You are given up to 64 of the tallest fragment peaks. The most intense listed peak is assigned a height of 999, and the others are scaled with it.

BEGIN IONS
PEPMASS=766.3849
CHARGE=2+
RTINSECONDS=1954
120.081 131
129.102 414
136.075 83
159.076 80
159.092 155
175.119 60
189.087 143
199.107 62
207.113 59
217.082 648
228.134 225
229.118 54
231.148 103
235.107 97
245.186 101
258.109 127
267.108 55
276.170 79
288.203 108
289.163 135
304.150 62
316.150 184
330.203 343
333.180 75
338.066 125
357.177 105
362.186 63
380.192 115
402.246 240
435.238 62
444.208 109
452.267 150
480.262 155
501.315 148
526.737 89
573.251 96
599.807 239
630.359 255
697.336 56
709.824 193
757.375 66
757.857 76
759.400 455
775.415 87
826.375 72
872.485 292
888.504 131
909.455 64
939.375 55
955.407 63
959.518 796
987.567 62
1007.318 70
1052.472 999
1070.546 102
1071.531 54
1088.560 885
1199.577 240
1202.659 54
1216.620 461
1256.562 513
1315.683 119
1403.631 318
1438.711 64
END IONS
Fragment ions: 175.12 -> y1+, 189.09 -> a2+, 217.08 -> b2+, 228.13 -> VQ internal, 229.12 -> EV internal, 258.11 -> QE internal, 289.16 -> y2+, 316.15 -> b3+, 357.18 -> EVQ internal, 402.25 -> y3+, 444.21 -> b4+, 480.26 -> y8++, 501.32 -> y4+, 573.25 -> b5+, 599.81 -> y10-H2O++, 630.36 -> y5+, 757.38 -> parent-H2O++, 759.40 -> y6+, 872.49 -> y7+, 959.52 -> y8+, 1070.55 -> y9-H2O+, 1071.53 -> y9-NH3+, 1088.56 -> y9+, 1216.62 -> y10+, 1315.68 -> y11+
Sequence: SEVQESLEEVLNR
Match probability: 99%
Formula: C63H106N18O26 | Monoisotopic mass: 1530.7526 Da | Mass error: +1.7 ppm | Bond coverage: 11 of 12 | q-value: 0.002 | Source protein: Amino acid/amide ABC transporter ATP-binding protein 2, HAAT family (SAMN02745219_00933, A0A1M6DIN8) | Location: 109-121 | Stretches of unproven order: S1-E2

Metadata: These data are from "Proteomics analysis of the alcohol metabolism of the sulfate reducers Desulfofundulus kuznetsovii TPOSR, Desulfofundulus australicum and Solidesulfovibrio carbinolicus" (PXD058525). Peptides were produced with trypsin as the protease. Spectra were recorded on Orbitrap Exploris 480 using HCD fragmentation.